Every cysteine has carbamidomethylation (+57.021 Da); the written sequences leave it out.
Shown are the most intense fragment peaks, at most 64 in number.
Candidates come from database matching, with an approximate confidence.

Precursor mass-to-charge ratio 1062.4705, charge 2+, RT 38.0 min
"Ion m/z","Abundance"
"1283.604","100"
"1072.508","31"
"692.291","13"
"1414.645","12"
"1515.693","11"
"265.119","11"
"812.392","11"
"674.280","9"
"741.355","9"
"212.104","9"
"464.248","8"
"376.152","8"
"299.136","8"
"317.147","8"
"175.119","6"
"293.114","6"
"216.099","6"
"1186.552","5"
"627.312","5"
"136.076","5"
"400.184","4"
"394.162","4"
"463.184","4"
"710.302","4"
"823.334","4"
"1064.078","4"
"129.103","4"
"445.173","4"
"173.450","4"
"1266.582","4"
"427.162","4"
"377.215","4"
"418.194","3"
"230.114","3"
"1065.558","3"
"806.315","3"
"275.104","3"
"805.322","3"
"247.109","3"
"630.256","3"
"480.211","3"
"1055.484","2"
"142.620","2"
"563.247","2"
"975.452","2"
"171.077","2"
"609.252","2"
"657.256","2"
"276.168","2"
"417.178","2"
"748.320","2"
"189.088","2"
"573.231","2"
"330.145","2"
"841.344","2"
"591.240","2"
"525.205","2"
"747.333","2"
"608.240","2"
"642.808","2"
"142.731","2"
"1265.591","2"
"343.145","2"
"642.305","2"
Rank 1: EYTSQTMPNPYANYSTTR - almost certain, 99%
Modified residues: none
Chemical formula: C91H134N24O33S
Mass error: -0.1 ppm
Matched intensity: 82%
Bond coverage: 15 of 17
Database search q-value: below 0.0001
Identified fragments:
y11: 1283.60
y9: 1072.51
b6-H2O: 692.29
y12: 1414.65
y13: 1515.69
a2: 265.12
y7: 812.39
y6: 741.36
int. PN: 212.10
y4: 464.25
b3-H2O: 376.15
int. TSQ-H2O: 299.14
int. TSQ: 317.15
y1: 175.12
b2: 293.11
int. SQ: 216.10
y10: 1186.55
y5: 627.31
immonium Y: 136.08
b3: 394.16
b4-H2O: 463.18
b6: 710.30
b7-H2O: 823.33
y11-NH3: 1266.58
y3: 377.22
int. TSQT: 418.19
int. QT: 230.11
b2-H2O: 275.10
int. YTSQ: 480.21
y9-NH3: 1055.48
y8: 975.45
int. TS-H2O: 171.08
b5: 609.25
y2: 276.17
int. TS: 189.09
b7: 841.34
b5-H2O: 591.24
y11++ isotope: 642.81
y11-H2O: 1265.59
int. MPN: 343.15
y11++: 642.31

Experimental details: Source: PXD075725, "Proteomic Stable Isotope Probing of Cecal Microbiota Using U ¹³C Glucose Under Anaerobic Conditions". Sample details: organism: mouse cecal microbiota; treatment: 100% U-13C glucose labelling; medium: deoxygenated M9 medium with 0.3 g/L sodium thioglycolate; setting: anaerobic incubation. Proteins were subjected to digestion with trypsin. Acquired on Orbitrap Fusion Lumos with HCD.